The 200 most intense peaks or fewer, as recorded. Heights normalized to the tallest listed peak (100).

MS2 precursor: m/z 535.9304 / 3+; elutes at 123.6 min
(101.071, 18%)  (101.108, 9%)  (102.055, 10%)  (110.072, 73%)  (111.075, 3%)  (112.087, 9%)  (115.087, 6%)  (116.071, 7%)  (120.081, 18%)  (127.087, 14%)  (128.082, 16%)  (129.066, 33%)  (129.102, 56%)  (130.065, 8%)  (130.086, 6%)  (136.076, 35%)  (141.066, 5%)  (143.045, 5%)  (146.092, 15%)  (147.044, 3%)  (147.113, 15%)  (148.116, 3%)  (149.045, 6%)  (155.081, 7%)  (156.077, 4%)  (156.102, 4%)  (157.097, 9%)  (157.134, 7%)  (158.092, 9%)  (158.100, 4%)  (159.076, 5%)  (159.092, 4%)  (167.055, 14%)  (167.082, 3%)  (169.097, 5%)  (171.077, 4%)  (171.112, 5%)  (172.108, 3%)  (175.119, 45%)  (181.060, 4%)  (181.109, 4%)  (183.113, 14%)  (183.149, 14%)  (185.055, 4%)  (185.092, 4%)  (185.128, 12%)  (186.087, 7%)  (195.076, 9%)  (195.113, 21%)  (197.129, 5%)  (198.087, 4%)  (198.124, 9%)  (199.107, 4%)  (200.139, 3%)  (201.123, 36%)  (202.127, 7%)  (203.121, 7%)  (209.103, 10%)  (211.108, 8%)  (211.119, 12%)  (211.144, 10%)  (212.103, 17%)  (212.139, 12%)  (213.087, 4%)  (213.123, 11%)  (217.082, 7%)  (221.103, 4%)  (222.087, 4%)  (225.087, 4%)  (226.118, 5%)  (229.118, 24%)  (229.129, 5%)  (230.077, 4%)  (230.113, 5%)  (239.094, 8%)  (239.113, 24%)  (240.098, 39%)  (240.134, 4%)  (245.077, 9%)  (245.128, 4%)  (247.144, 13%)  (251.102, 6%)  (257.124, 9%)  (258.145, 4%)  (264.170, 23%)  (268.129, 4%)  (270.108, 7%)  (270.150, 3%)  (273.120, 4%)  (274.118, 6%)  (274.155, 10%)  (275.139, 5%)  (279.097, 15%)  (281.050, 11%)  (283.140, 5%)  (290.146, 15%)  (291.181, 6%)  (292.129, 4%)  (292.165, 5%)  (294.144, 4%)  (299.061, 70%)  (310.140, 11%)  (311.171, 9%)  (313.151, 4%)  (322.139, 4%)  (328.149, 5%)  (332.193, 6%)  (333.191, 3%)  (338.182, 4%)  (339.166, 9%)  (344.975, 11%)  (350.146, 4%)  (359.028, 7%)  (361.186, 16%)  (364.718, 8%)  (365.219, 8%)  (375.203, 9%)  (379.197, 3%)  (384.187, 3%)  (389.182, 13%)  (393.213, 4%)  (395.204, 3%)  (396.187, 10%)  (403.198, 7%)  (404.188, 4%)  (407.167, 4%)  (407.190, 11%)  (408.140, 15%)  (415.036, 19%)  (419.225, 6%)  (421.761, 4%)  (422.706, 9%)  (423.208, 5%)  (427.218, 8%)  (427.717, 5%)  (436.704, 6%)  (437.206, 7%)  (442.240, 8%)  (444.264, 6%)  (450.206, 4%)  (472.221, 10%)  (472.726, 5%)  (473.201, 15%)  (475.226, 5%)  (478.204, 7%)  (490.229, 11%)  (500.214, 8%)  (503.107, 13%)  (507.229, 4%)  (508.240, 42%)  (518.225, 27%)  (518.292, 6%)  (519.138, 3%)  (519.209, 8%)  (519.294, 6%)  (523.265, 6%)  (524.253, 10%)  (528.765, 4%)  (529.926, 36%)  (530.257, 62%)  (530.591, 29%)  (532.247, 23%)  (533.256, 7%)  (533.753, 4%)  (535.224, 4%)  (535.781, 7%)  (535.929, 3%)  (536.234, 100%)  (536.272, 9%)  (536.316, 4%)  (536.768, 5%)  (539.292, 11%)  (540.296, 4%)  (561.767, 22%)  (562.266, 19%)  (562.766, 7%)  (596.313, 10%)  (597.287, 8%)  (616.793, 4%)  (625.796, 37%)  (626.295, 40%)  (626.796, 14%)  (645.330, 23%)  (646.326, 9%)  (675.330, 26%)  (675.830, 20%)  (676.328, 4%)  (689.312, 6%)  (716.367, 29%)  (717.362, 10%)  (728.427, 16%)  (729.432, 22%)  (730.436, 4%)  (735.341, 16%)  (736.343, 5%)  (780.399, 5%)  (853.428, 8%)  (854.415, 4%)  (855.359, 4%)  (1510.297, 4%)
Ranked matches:
1. QQVGAGPDHALGANDR	0.99
PTMs: none; Explained intensity: 35%; Backbone bonds with an ion: 13 of 15; Precursor neutral mass: 1604.769 Da
What each peak is: 101.07 is a1 | 110.07 is immonium H | 111.08 is immonium H 13C | 112.09 is immonium R-NH3 | 158.09 is y1-NH3 | 175.12 is y1 | 186.09 is GAG internal | 226.12 is AGP internal | 229.13 is a2 | 239.11 is b2-H2O | 240.10 is b2-NH3 | 257.12 is b2 | 270.11 is GPD internal | 273.12 is y2-NH3 | 283.14 is GAGP internal | 290.15 is y2 | 338.18 is b3-H2O | 339.17 is b3-NH3 | 350.15 is PDH internal | 395.20 is b4-H2O | 396.19 is b4-NH3 | 404.19 is y3 | 407.17 is GPDH internal | 427.22 is y8²⁺ | 427.72 is y8²⁺ 13C | 436.70 is b9-H2O²⁺ | 472.22 is b10-H2O²⁺ | 472.73 is b10-H2O²⁺ 13C | 475.23 is y4 | 523.27 is b6-H2O | 528.77 is b11-H2O²⁺ | 529.93 is precursor-H2O³⁺ | 530.26 is precursor-NH3³⁺ | 530.59 is precursor-NH3³⁺ 13C | 532.25 is y5 | 533.26 is y10²⁺ | 535.93 is precursor³⁺ | 561.77 is y11²⁺ | 562.27 is y11²⁺ 13C | 562.77 is y11²⁺ 13C2 | 597.29 is y12²⁺ | 616.79 is y13-H2O²⁺ | 625.80 is y13²⁺ | 626.30 is y13²⁺ 13C | 626.80 is y13²⁺ 13C2 | 645.33 is y6 | 675.33 is y14²⁺ | 675.83 is y14²⁺ 13C | 676.33 is y14²⁺ 13C2 | 716.37 is y7 | 735.34 is b8-H2O | 736.34 is b8-H2O 13C | 853.43 is y8
Probably mixed in: EVIPIVSANK, 2+, precursor 535.32. Ions: 147.11 is y1 | 229.12 is b2 | 332.19 is y3 | 419.23 is y4 | 518.29 is y5 | 728.43 is y7

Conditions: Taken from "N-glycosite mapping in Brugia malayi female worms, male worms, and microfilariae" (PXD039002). Sample: Brugia malayi. Sample details: material: whole worms; time: adult male; treatment: PNGase F deglycosylation in 18O water; extract: total tryptic peptides (no enrichment). The digestion used trypsin. Data acquired on Q Exactive.